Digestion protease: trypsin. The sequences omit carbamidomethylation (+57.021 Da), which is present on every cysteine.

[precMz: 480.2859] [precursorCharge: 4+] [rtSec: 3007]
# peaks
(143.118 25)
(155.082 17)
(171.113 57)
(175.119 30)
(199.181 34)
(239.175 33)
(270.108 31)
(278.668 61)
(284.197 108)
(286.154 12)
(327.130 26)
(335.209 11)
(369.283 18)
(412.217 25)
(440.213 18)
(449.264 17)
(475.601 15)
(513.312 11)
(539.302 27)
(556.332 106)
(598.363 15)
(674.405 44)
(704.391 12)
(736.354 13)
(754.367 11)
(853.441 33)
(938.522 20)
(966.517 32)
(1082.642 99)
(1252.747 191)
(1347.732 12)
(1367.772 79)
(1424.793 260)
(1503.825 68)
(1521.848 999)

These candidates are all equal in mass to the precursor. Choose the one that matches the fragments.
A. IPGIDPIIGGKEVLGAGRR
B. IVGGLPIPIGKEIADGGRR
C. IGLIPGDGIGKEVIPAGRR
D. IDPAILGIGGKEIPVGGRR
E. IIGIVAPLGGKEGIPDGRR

Chosen: C (IGLIPGDGIGKEVIPAGRR).

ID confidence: very high
Fragment ions: 143.118 (a2); 155.082 (internal PG); 171.113 (b2); 175.119 (y1); 270.108 (internal PGD); 278.668 (y5^2); 284.197 (b3); 327.130 (internal PGDG); 335.209 (y6^2); 440.213 (internal PGDGI); 449.264 (y8^2); 475.601 (y14^3); 513.312 (y9^2); 539.302 (y5-NH3); 556.332 (y5); 598.363 (y11^2); 704.391 (y14-NH3^2); 1082.642 (y10); 1252.747 (y12); 1367.772 (y13); 1424.793 (y14); 1503.825 (y15-H2O); 1521.848 (y15)